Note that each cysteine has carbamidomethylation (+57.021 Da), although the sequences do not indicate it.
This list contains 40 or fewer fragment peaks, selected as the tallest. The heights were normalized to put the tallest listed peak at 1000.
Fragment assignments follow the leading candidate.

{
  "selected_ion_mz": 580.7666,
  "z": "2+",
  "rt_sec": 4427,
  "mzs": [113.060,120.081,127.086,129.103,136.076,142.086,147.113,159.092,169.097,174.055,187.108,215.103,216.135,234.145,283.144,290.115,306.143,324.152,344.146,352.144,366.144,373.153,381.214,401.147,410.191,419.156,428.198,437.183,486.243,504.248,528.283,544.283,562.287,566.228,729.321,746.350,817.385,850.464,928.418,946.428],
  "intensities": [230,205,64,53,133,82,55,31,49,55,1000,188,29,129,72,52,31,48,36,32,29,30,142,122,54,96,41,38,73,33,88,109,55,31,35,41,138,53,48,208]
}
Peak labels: {"y1 +K": 147.113, "y2 +S": 234.145, "y3 +F": 381.214, "y4 +F": 528.283, "y5 +W(diox)": 746.350, "y6 +A": 817.385, "y7 +E": 946.428, "b2 +DV": 215.103, "b3 +E": 344.146, "y1-18": 129.103, "y2-18": 216.135, "y5-17": 729.321, "y7-18": 928.418, "a2": 187.108, "int. AW(diox)": 290.115, "int. W(diox)F": 366.144, "int. EAW(diox)-18": 401.147, "int. EAW(diox)": 419.156, "int. AW(diox)F": 437.183, "int. EAW(diox)F": 566.228, "Imm-F": 120.081, "Imm-W": 159.092}
Peptide: DVEAW(diox)FFSK
How sure: 90%
Modifications: dioxidation on W5
Formula: C55H73N11O17
Intensity explained: 69%
Backbone bonds with an ion: 7 of 8
Species: Homo sapiens
Order not fixed by the main ion series: D1-V2

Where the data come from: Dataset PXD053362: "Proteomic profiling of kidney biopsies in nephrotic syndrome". organism=Homo sapiens. Protease used: trypsin. The spectra come from Orbitrap Exploris 480, and fragmentation was by HCD.